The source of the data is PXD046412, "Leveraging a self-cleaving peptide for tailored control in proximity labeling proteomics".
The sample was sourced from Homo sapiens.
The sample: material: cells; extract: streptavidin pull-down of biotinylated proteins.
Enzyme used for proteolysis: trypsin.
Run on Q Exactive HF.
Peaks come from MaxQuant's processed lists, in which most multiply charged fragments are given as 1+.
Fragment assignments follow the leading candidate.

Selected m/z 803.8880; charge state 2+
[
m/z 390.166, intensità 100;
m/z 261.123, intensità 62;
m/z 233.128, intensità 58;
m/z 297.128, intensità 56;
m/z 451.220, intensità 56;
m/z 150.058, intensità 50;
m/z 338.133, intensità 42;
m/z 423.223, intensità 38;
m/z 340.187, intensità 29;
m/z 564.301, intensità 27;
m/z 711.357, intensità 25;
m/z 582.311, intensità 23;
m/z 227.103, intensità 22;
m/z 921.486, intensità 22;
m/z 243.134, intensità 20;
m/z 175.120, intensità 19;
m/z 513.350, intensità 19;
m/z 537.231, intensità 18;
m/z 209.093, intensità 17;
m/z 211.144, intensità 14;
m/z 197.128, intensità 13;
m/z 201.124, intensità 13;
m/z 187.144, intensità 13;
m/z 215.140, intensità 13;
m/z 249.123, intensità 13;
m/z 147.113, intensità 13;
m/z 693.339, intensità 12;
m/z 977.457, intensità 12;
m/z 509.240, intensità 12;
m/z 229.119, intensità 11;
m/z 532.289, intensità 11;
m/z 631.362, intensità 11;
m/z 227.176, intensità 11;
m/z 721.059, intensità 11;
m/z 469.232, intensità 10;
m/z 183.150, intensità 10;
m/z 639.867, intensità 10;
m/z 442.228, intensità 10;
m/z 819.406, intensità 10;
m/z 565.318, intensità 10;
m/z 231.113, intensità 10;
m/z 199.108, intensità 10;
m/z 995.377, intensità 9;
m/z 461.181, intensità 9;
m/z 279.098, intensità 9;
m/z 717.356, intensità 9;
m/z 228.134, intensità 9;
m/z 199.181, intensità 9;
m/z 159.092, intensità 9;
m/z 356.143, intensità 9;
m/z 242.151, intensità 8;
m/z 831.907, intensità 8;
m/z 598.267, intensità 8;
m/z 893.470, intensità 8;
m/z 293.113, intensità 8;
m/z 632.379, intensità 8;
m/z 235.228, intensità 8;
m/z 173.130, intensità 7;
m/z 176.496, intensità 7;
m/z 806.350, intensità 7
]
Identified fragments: 150.058 -> y1, 199.108 -> a2, 209.093 -> b2-H2O, 227.103 -> b2, 297.128 -> y2, 338.133 -> b3-H2O, 340.187 -> int(PEL), 356.143 -> b3, 390.166 -> int(PYE), 451.220 -> b4-H2O, 469.232 -> b4, 537.231 -> int(PYEF), 564.301 -> b5-H2O, 582.311 -> b5, 693.339 -> b6-H2O, 711.357 -> b6, 921.486 -> b8
Proposed sequence: EPELLEPIPYEFM, 0.99
PTMs: none
Bond coverage: 8 of 12
Protein's organism: Homo sapiens
Neutral mass: 1605.761 Da
Cleavage: one end was not made by the enzyme
Residues whose order the peaks leave open: E1-P2, P7-I8, P9-E11